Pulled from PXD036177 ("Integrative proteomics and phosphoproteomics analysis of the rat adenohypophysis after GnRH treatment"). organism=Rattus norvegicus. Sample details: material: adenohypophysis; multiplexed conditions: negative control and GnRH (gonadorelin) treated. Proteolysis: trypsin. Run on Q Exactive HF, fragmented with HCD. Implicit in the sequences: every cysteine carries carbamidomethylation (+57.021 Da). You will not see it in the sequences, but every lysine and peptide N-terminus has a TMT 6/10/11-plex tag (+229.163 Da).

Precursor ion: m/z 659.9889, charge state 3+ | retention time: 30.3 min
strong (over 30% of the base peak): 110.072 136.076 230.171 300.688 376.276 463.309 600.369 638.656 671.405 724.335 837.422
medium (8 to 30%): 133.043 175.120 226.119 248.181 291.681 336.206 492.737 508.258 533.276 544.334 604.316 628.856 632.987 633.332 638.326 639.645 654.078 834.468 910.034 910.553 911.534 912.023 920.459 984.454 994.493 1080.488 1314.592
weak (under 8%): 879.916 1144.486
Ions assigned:
376.276 y1+ +K
463.309 y2+ +S
600.369 y3+ +H
300.688 y3++
671.405 y4+ +A
336.206 y4++
834.468 y5+ +Y
994.493 y6+ +C
508.258 b2+ +YD
724.335 b4+ +SE
837.422 b5+ +L
984.454 b6+ +M(ox)
1144.486 b7+ +C
291.681 y3-H2O++
920.459 b6-CH4SO+
1080.488 b7-CH4SO+
1314.592 b9-CH4SO+
638.656 precursor-CH4SO+++
110.072 immonium H
133.043 immonium C(cam)
136.076 immonium Y
230.171 tag ion
Peptide: YDSELM(ox)CYAHSK [99%]
Chemical formula: C80[13C]8H134N18[15N]2O27S2; Precursor mass error: +3.6 ppm; Matched intensity: 78%; Bond coverage: 9 of 11; Precursor neutral mass: 1976.945 Da; Order not shown by the fragments: Y1-D2, S3-E4